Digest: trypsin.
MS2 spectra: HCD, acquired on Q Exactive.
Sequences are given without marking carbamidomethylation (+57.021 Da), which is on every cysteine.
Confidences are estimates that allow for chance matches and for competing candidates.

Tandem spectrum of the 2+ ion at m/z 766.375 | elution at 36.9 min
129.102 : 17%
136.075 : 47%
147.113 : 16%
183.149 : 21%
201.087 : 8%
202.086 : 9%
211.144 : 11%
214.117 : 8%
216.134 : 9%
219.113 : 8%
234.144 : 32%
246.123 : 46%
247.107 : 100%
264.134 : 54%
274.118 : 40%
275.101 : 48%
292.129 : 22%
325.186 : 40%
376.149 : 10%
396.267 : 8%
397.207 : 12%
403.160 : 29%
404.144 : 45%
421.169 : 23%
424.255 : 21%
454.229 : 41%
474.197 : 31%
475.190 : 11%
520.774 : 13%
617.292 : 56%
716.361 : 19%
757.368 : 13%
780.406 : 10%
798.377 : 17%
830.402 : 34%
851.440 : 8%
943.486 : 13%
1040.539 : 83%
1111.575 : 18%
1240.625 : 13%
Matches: {"QYEAPLNVYGYSK": "high, 99%"}
Elemental formula: C71H102N16O22; Monoisotopic mass: 1530.7355 Da; Share of listed intensity explained: 80%; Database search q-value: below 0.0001; Order taken from the database: Q1-Y2
Fragment annotation: 147.113 -> y(1) | 234.144 -> y(2) | 397.207 -> y(3) | 454.229 -> y(4) | 617.292 -> y(5) | 716.361 -> y(6) | 830.402 -> y(7) | 943.486 -> y(8) | 1040.539 -> y(9) | 520.774 -> y(9)++ | 1111.575 -> y(10) | 1240.625 -> y(11) | 292.129 -> b(2) | 421.169 -> b(3) | 129.102 -> y(1)-H2O | 216.134 -> y(2)-H2O | 274.118 -> b(2)-H2O | 275.101 -> b(2)-NH3 | 403.160 -> b(3)-H2O | 404.144 -> b(3)-NH3 | 474.197 -> b(4)-H2O | 798.377 -> b(7)-H2O | 264.134 -> a(2) | 757.368 -> prec-H2O++ | 183.149 -> internal PL-CO | 201.087 -> internal EA | 211.144 -> internal PL | 214.117 -> internal NV | 325.186 -> internal PLN | 424.255 -> internal PLNV | 136.075 -> imm(Y)